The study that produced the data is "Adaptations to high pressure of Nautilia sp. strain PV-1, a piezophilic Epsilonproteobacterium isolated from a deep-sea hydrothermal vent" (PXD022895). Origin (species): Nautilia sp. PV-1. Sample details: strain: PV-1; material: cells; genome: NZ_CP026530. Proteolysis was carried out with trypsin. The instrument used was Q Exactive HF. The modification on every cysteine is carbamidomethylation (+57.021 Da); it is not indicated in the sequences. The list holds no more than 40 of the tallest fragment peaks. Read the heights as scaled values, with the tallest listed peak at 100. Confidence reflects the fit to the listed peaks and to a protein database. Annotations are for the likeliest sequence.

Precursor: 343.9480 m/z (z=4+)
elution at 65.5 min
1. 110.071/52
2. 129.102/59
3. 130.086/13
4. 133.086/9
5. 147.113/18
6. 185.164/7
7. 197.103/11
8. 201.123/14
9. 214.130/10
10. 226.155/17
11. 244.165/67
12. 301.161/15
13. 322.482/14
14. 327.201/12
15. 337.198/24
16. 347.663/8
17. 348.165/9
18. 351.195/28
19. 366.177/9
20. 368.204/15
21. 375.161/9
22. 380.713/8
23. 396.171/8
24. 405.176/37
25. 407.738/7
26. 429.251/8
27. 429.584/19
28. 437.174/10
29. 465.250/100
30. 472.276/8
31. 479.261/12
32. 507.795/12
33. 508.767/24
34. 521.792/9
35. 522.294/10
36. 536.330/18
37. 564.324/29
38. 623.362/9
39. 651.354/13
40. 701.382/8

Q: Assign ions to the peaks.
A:
  110.071 imm(H)
  129.102 y_1-H2O
  130.086 y_1-NH3
  147.113 y_1
  226.155 y_2-H2O
  244.165 y_2
  301.161 b_3
  366.177 int HID
  368.204 int GRPG
  429.251 y_12+++
  472.276 y_4
  479.261 int HIDI
  508.767 b_10++
  623.362 a_7
  651.354 b_7

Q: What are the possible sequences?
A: SGRPGPVHIDIPK
ID confidence: secure, 99%

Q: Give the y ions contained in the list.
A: y1, y2, y4 and y12.

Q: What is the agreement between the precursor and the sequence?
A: We calculate m/z 343.9478, so the error is +0.4 ppm.